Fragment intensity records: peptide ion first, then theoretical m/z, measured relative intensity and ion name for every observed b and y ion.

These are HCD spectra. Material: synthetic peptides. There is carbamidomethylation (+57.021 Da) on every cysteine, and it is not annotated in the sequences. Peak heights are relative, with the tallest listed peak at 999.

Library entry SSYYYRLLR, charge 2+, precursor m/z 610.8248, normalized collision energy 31
175.071	180	b2
175.119	999	y1
279.198	20	y4++
288.203	90	y2
338.135	180	b3
360.729	50	y5++
401.287	170	y3
442.261	90	y6++
467.227	20	b7++
501.198	60	b4
523.793	150	y7++
557.388	30	y4
567.309	110	y8++
720.452	50	y5
820.362	150	b6
883.515	50	y6
933.446	170	b7
1046.531	430	b8

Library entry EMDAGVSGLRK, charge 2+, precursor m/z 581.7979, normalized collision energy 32
147.113	200	y1
261.090	100	b2
280.679	20	y5++
303.214	60	y2
330.214	30	y6++
358.724	110	y7++
376.117	150	b3
394.243	260	y8++
416.298	40	y3
447.154	20	b4
451.756	170	y9++
473.319	220	y4
504.176	60	b5
517.277	140	y10++
560.352	999	y5
603.244	20	b6
659.420	260	y6
716.441	819	y7
787.478	380	y8
902.505	639	y9
1033.546	30	y10

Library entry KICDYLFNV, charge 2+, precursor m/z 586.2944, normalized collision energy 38
118.086	430	y1
232.129	629	y2
242.186	90	b2
379.198	60	y3
402.217	300	b3
492.282	30	y4
517.244	819	b4
680.307	999	b5
793.391	979	b6
940.460	150	b7
1054.503	70	b8

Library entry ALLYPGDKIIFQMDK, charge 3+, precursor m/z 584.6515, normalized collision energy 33
147.113	90	y1
185.128	390	b2
261.123	20	y4++
262.140	100	y2
298.213	150	b3
393.180	80	y3
511.789	20	y8++
521.239	40	y4
569.302	20	y9++
597.813	40	y10++
646.339	999	y11++
668.307	150	y5
727.871	250	y12++
781.391	170	y6
784.413	70	y13++
894.475	110	y7
971.556	10	b9
1022.570	50	y8
1137.597	20	y9
1194.619	50	y10
1291.672	110	y11

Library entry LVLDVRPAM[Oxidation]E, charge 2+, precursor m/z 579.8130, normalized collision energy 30
148.060	50	y1
213.160	639	b2
295.096	40	y2
326.244	30	b3
441.271	40	b4
463.186	100	y4
473.737	40	y8++
619.287	120	y5
696.440	70	b6
718.355	410	y6
833.382	400	y7
864.530	10	b8
946.466	999	y8
1045.535	60	y9

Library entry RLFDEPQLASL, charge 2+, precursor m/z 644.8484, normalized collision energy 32
132.102	110	y1
219.134	360	y2
270.192	20	b2
290.171	40	y3
379.695	50	b6++
403.255	10	y4
417.261	30	b3
443.725	190	b7++
500.267	120	b8++
532.288	180	b4
535.785	30	b9++
579.301	20	b10++
628.366	30	y6
661.330	599	b5
757.409	10	y7
758.383	60	b6
886.442	999	b7
999.526	270	b8
1070.563	330	b9
1157.595	50	b10

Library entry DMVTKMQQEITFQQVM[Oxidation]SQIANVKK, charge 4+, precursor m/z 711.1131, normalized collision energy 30
147.113	389	y1
247.075	999	b2
275.208	166	y2
346.143	166	b3
374.276	55	y3
447.191	55	b4
488.319	111	y4
517.787	55	y9++
546.247	111	b9++
559.356	222	y5
567.321	111	y10++
631.350	166	y11++
695.380	333	y12++
768.914	278	y13++
799.087	166	y20+++
800.499	55	y7
819.438	833	y14++
832.770	721	y21+++
865.793	833	y22+++
875.980	278	y15++
887.531	278	y8
940.501	222	y16++
1004.530	111	y17++
1034.566	333	y9
1068.560	55	y18++
1091.486	166	b9
1133.635	111	y10
1134.080	111	y19++
1261.693	55	y11